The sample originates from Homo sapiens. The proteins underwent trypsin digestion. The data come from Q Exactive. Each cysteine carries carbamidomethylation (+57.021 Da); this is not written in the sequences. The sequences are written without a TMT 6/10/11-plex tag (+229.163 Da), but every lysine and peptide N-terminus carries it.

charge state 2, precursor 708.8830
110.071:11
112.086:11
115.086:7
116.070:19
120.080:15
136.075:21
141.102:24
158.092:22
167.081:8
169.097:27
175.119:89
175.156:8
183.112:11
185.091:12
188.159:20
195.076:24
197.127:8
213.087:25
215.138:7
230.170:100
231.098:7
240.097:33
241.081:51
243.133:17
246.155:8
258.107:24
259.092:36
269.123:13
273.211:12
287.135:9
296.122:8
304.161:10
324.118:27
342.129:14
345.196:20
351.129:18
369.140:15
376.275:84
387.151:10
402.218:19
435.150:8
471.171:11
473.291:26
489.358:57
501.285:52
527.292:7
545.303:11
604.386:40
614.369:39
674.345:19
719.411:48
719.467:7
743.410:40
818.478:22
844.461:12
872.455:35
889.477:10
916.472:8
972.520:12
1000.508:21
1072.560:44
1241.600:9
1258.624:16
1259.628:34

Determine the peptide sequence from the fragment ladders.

The 2+ precursor at m/z 708.8830 corresponds to a neutral mass of 1415.751 Da.

For the y series, read from the C-terminus and start from water plus a proton (19.018):
y1 175.119: +156.101 = R
y2 304.161: +129.042 = E
y4 545.303: +241.142 = a gap (could be L/I + Q, in either order)
y5 674.345: +129.042 = E
y7 916.472: +242.127 = a gap (could be E + L/I, in either order)
y? 1072.560: +156.088 = a gap (could be R, or G + V, in either order)
From the end of the y ladder to the whole peptide (MH+): 344.20 = D with the terminal +229.16

Starting from a proton (1.007), the b series reads from the N-terminus:
b1 345.196: +344.189 = D with the terminal +229.16
b2 402.218: +57.022 = G
b3 501.285: +99.067 = V
b4 614.369: +113.084 = L/I
b5 743.410: +129.041 = E
b6 872.455: +129.045 = E
b7 1000.508: +128.053 = Q
The whole peptide (MH+ - H2O) lies 398.24 above the last b ion, matching a stretch of undetermined residues

Between the cleavages of b 1000.508 and y 304.161, by the precursor mass: 113.10 = L/I

The peptide assignment is DGVLEEQIER, for which the calculated mass is 1415.746 Da. The masses do not tell L from I, so that choice is not read from the ladders.

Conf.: 0.99
Peak identities:
112.086 immonium R-NH3
158.092 y1-NH3
175.119 y1
230.170 whole tag
287.135 y2-NH3
304.161 y2
345.196 b1
369.140 internal EEQ-H2O
387.151 internal EEQ
402.218 b2
473.291 a3
501.285 b3
527.292 y4-H2O
545.303 y4
614.369 b4
674.345 y5
743.410 b5
844.461 a6
872.455 b6
916.472 y7
972.520 a7
1000.508 b7
1072.560 y9